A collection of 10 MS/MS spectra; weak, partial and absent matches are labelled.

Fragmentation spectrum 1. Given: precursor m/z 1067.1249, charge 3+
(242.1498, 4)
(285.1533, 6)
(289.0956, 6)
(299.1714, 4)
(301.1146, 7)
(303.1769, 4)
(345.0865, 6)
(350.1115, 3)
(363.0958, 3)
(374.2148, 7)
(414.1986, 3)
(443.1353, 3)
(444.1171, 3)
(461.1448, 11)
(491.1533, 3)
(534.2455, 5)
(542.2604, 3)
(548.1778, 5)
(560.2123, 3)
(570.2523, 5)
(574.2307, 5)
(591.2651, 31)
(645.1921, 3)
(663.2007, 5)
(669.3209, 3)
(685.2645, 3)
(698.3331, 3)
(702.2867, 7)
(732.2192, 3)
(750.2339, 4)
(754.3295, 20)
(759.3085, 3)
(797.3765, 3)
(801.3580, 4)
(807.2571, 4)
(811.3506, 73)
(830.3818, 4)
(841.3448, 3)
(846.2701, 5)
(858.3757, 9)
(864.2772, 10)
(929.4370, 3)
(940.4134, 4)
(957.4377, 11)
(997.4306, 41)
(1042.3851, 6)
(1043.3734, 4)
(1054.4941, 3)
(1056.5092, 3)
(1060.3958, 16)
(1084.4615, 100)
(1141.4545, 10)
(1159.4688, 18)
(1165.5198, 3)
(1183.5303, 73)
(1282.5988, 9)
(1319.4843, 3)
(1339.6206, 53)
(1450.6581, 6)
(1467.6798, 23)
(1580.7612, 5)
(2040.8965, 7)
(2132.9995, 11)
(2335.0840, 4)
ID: DSC(+57.02)QGDSGGPVVC(+57.02)N(+0.98)GQLQGVVSWGYGC(+57.02)AQR - 0.85; or DSC(+57.02)QGDSGGPVVC(+57.02)NGQ(+0.98)LQGVVSWGYGC(+57.02)AQR - 0.10
Calculated mass: 3198.3553 Da
Protein: trypsin (Prss3b, Q9CPN9)
Location: 195-224
Precursor neutral mass: 3198.353 Da
Fragment assignments, assuming the first: 303.1769 y2; 374.2148 y3; 534.2455 y4; 591.2651 y5; 754.3295 y6; 811.3506 y7; 997.4306 y8; 1084.4615 y9; 1183.5303 y10; 1282.5988 y11; 1339.6206 y12; 1467.6798 y13; 1580.7612 y14; 2040.8965 y18; 363.0958 b3; 491.1533 b4; 548.1778 b5; 663.2007 b6; 750.2339 b7; 807.2571 b8; 864.2772 b9; 1060.3958 b11; 1159.4688 b12; 1165.5198 y10-H2O; 1450.6581 y13-NH3; 345.0865 b3-H2O; 645.1921 b6-H2O; 732.2192 b7-H2O; 846.2701 b9-H2O; 1042.3851 b11-H2O; 1043.3734 b11-NH3; 1141.4545 b12-H2O; 242.1498 int(QL); 285.1533 int(QGV); 289.0956 int(C(+57.02)Q); 299.1714 int(GQL); 301.1146 int(QGD); 414.1986 int(N(+0.98)GQL); 461.1448 int(C(+57.02)QGD)

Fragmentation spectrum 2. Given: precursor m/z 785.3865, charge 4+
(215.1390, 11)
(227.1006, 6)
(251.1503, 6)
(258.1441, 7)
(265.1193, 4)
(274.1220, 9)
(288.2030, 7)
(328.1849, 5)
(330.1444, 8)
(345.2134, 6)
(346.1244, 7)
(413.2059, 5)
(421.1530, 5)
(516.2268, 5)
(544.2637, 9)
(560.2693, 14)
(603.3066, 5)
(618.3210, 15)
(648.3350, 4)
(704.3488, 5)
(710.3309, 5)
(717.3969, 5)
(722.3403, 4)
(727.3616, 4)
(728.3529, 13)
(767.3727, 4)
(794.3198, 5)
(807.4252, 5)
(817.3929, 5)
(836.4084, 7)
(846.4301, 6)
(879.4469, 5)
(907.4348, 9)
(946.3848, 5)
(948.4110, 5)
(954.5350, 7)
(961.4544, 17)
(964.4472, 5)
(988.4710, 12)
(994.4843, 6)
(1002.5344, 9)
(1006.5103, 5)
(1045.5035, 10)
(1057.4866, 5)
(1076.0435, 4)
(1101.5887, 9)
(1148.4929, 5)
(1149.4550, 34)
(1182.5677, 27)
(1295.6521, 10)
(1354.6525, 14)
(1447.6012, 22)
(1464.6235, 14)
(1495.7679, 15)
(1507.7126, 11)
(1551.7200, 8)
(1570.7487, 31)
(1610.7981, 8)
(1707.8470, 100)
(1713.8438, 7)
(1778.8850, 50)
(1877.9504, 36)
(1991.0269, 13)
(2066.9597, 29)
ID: VVETDPSPYC(+57.02)IVAPDTVIH(+57.02)C(+57.02)EGEPIKR - 0.25; or VVETDPSPYC(+57.02)IVAPDTVIHC(+57.02)EGEPIK(+57.02)R - 0.20; or VVETDPSPYC(+57.02)IVAPDTVIHC(+57.02)E(+57.02)GEPIKR - 0.15; or VVETDPSPYC(+57.02)IVAPDTVIHC(+57.02)EGE(+57.02)PIKR - 0.15; or something unlisted - 0.25
Precursor neutral mass: 3137.517 Da
Fragment assignments, assuming the first: 1182.5677 y9; 1295.6521 y10; 648.3350 y10 2+; 1495.7679 y12; 1610.7981 y13; 1707.8470 y14; 1778.8850 y15; 1877.9504 y16; 1991.0269 y17; 328.1849 b3; 544.2637 b5; 728.3529 b7; 988.4710 b9; 1148.4929 b10; 710.3309 b7-H2O; 227.1006 int(EP); 274.1220 int(C(+57.02)I); 346.1244 int(ETD); 413.2059 int(PDTV); 421.1530 int(PYC(+57.02))

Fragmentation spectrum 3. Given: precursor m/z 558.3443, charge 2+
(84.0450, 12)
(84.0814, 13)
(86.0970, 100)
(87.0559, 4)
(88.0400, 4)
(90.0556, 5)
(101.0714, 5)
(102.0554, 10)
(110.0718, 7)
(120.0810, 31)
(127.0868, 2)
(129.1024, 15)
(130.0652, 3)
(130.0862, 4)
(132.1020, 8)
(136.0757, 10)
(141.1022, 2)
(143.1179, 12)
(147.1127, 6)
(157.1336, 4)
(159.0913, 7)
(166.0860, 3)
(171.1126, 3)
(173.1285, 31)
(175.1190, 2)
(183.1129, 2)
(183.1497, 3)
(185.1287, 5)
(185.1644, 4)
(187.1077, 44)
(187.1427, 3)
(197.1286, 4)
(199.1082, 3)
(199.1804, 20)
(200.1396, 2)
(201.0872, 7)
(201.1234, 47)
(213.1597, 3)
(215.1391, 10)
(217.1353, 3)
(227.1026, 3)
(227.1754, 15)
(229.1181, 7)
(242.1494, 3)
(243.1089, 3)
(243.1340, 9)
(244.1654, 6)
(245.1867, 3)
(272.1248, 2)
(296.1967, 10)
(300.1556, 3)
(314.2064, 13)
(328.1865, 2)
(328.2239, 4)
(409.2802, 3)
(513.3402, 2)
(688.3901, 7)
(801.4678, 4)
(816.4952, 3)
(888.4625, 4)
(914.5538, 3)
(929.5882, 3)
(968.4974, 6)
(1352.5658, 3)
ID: no reliable match
Precursor neutral mass: 1114.674 Da

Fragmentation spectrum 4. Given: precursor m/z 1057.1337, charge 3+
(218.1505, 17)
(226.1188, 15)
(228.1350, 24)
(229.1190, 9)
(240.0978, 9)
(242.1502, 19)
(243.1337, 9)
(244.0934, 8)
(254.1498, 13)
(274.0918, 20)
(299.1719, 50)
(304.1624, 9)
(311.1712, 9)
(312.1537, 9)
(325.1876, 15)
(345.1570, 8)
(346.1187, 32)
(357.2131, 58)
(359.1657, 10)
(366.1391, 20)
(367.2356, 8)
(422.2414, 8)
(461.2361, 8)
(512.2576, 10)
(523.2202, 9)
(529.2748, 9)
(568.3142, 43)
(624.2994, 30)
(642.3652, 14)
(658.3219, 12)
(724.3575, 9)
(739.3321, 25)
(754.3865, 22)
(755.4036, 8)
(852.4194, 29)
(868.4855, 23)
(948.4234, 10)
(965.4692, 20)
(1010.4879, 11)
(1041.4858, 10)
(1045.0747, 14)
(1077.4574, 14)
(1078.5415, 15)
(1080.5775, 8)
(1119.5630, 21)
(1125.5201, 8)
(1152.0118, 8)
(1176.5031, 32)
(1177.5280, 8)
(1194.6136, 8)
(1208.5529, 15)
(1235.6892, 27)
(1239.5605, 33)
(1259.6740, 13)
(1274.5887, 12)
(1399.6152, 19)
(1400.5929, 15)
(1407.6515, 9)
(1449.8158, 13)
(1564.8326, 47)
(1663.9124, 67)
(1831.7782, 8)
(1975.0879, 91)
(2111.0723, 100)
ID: C(+57.02)GQFDGLVELATIC(+57.02)ALC(+57.02)NDSALDYNEAK and a sodium ion in place of a proton (+21.982 Da), position not fixed by the fragments - 0.40; or something unlisted - 0.60
Precursor neutral mass: 3168.379 Da
Fragment assignments: 218.1505 y2; 461.2361 y4; 624.2994 y5; 739.3321 y6; 852.4194 y7; 1010.4879 y9; 1125.5201 y10; 1239.5605 y11; 1399.6152 y12; 346.1187 b3

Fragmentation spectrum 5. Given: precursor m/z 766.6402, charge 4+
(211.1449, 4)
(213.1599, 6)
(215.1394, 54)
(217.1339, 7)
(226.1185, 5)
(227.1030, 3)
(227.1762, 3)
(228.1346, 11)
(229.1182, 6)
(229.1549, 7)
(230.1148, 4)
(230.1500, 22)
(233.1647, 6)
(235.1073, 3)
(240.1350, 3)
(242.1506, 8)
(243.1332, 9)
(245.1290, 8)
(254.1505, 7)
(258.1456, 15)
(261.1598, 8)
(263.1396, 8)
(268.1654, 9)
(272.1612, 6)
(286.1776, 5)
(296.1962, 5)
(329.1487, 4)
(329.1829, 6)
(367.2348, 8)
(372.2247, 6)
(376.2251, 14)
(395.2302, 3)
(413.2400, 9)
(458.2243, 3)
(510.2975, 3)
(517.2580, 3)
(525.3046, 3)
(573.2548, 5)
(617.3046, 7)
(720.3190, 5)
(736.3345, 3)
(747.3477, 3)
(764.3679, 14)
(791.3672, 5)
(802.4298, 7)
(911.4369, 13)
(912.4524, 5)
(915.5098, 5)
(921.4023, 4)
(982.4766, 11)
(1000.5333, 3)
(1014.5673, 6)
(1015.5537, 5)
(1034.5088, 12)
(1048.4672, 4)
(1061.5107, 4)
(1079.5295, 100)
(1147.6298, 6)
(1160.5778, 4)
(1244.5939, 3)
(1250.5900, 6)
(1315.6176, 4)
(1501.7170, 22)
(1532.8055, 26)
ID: (+57.02)-SLAEDFAEQPIKDAVITVPAFFNQAER - 0.70; or something unlisted - 0.30
Precursor neutral mass: 3062.532 Da
Fragment assignments: 617.3046 y5; 764.3679 y6; 911.4369 y7; 982.4766 y8; 1079.5295 y9; 912.4524 y24 3+; 258.1456 b2; 329.1829 b3; 458.2243 b4; 573.2548 b5; 720.3190 b6; 791.3672 b7; 1048.4672 b9; 1501.7170 b13; 747.3477 y6-NH3; 1061.5107 y9-H2O; 1160.5778 y10-H2O; 240.1350 b2-H2O; 230.1500 a2; 211.1449 int(PI); 213.1599 int(VI); 215.1394 int(IT); 226.1185 int(QP); 268.1654 int(VPA); 329.1487 int(AEQ); 525.3046 int(PIKDA)

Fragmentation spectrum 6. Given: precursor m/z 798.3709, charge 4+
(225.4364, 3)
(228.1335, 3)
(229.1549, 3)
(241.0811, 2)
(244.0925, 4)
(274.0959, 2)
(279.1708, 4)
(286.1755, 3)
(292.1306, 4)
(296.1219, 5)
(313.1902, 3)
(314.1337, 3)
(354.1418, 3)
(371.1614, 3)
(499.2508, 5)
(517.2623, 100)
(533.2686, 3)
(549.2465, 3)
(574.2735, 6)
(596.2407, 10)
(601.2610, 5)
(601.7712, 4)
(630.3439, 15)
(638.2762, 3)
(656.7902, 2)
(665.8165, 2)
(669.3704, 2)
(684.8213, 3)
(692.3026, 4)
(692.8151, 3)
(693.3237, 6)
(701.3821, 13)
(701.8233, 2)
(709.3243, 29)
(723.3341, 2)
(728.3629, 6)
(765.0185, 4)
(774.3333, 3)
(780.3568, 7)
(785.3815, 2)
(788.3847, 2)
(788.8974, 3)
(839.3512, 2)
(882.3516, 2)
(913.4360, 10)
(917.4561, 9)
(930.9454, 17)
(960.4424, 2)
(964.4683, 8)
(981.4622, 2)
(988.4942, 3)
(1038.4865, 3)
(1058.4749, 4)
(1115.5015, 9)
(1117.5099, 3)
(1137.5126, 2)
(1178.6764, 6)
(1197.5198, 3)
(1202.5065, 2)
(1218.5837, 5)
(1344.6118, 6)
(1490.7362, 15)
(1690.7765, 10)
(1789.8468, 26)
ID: (+57.02)-AIQKDDGQSDSQAVDGDGKTEASEALPSEGK - 0.25; or AIQK(+57.02)DDGQSDSQAVDGDGKTEASEALPSEGK - 0.15; or AIQKD(+57.02)DGQSDSQAVDGDGKTEASEALPSEGK - 0.15; or AIQKDD(+57.02)GQSDSQAVDGDGKTEASEALPSEGK - 0.15; or something unlisted - 0.30
Precursor neutral mass: 3189.454 Da
Fragment assignments, assuming the first: 517.2623 y5; 630.3439 y6; 701.3821 y7; 917.4561 y9; 988.4942 y10; 1218.5837 y12; 788.3847 y16 2+; 1690.7765 y17; 1789.8468 y18; 930.9454 y19 2+; 1038.4865 y21 2+; 728.3629 b6; 785.3815 b7; 913.4360 b8; 1115.5015 b10; 601.7712 b11 2+; 1137.5126 b22 2+; 499.2508 y5-H2O; 549.2465 b10-H2O 2+; 656.7902 b12-H2O 2+; 692.3026 b13-H2O 2+; 296.1219 int(PSE-H2O); 314.1337 int(PSE)

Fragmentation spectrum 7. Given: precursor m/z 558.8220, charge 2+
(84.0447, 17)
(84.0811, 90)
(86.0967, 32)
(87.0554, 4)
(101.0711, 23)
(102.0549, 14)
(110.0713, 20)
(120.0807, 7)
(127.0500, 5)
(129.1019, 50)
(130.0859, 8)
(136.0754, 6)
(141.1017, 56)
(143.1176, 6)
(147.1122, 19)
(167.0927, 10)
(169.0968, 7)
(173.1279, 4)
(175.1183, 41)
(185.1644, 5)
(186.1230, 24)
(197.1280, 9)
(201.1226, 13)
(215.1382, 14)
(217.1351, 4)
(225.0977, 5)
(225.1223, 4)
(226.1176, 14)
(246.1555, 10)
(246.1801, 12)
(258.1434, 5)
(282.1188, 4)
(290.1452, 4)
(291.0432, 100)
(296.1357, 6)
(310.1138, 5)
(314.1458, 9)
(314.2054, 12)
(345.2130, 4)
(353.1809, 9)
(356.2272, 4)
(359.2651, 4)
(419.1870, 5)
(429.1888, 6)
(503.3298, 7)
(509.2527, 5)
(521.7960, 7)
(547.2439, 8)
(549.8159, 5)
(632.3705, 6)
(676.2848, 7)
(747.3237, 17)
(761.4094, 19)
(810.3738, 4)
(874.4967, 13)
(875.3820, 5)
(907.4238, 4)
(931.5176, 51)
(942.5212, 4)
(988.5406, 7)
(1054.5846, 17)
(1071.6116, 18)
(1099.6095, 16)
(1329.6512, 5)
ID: no reliable match
Precursor neutral mass: 1115.629 Da

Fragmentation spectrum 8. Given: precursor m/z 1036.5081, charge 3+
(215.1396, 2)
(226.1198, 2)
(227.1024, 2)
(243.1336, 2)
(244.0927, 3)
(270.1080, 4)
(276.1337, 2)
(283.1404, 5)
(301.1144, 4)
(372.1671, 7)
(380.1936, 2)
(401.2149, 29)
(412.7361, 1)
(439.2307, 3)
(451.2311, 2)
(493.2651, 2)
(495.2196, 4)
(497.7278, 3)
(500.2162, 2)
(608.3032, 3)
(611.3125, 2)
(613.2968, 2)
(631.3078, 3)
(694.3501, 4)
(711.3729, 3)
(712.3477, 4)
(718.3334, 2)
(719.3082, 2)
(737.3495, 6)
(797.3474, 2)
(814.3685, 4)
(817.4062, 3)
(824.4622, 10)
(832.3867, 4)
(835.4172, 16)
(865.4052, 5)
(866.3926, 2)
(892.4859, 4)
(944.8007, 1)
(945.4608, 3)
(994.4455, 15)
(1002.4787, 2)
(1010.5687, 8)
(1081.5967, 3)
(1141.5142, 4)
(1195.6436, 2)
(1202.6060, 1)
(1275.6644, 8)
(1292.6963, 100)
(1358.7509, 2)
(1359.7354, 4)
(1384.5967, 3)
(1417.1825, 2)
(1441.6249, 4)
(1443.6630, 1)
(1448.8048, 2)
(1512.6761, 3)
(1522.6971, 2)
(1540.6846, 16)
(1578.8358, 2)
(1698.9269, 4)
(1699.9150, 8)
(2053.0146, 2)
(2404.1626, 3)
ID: (+57.02)-VAPPNADLEQEFQDGVPNASVIMQVPER - 0.25; or something unlisted - 0.75
Precursor neutral mass: 3106.502 Da
Fragment assignments: 401.2149 y3; 380.1936 y6 2+; 835.4172 b8; 611.3125 y5-NH3; 711.3729 y13-H2O 2+; 817.4062 b8-H2O

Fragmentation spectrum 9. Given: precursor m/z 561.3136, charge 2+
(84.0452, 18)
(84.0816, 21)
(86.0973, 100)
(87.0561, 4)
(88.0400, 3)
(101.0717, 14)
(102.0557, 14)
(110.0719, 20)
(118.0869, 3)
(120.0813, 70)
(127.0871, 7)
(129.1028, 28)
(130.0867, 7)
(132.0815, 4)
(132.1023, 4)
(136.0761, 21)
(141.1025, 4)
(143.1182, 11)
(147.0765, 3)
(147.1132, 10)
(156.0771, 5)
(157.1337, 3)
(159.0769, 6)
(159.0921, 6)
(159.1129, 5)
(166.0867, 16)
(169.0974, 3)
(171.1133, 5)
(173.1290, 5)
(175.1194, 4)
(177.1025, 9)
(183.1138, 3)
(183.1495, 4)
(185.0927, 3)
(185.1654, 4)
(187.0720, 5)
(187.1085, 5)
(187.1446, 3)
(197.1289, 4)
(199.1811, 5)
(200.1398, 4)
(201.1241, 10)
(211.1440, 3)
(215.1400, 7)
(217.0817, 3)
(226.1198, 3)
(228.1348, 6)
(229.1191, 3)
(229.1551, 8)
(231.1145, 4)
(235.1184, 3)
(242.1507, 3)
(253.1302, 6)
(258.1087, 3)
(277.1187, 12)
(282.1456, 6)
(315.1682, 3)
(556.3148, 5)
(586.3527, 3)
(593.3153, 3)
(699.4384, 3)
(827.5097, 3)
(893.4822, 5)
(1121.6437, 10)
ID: KLGISSLQEF - 0.60; or something unlisted - 0.40
Precursor neutral mass: 1120.613 Da
Fragment assignments: 166.0867 y1; 586.3527 b6; 699.4384 b7; 827.5097 b8; 277.1187 y2-H2O; 84.0452 Imm-E-H2O; 84.0816 Imm-K-NH3; 86.0973 Imm-L/I; 101.0717 Imm-Q; 102.0557 Imm-E; 120.0813 Imm-F

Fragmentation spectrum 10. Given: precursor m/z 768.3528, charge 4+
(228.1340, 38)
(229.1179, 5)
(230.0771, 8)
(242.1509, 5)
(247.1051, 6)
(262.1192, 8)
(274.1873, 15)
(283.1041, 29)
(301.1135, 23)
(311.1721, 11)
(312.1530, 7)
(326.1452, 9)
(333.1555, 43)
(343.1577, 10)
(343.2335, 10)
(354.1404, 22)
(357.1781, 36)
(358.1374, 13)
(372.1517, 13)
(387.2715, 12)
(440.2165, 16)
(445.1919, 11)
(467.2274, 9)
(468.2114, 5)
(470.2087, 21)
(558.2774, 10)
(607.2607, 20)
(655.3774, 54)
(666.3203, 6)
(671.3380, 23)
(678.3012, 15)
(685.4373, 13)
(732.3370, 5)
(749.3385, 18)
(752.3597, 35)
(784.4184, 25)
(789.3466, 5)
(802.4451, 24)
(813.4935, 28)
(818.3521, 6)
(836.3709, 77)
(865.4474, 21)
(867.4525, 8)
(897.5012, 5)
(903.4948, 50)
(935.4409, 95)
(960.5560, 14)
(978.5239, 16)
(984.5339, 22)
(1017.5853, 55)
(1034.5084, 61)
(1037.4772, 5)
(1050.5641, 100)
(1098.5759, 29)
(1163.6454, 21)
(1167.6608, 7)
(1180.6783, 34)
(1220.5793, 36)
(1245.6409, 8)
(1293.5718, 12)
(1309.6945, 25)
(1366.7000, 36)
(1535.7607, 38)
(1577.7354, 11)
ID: SLNSGYHFC(+57.02)GGSLINDQWVVSAAHC(+57.02)YK - 0.90
Calculated mass: 3069.3862 Da
Precursor neutral mass: 3069.382 Da
Fragment assignments: 470.2087 y3; 607.2607 y4; 678.3012 y5; 749.3385 y6; 836.3709 y7; 935.4409 y8; 1034.5084 y9; 1220.5793 y10; 732.3370 y12 2+; 1577.7354 y13; 789.3466 y13 2+; 818.3521 y7-H2O; 666.3203 y11-NH3 2+; 445.1919 b8-NH3 2+; 343.1577 int(IND); 358.1374 int(NDQ)

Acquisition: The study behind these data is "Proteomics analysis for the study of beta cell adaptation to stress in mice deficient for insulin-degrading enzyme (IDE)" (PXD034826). Material from Mus musculus was analysed. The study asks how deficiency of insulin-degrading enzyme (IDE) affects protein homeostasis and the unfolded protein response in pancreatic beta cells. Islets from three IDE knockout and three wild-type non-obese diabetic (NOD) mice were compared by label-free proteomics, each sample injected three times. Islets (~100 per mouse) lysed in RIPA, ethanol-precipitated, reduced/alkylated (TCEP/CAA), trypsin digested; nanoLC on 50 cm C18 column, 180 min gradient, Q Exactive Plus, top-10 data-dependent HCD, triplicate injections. The protein sample was treated with trypsin for digestion. Fragments with a clear isotope pattern were recalculated as singly charged ions.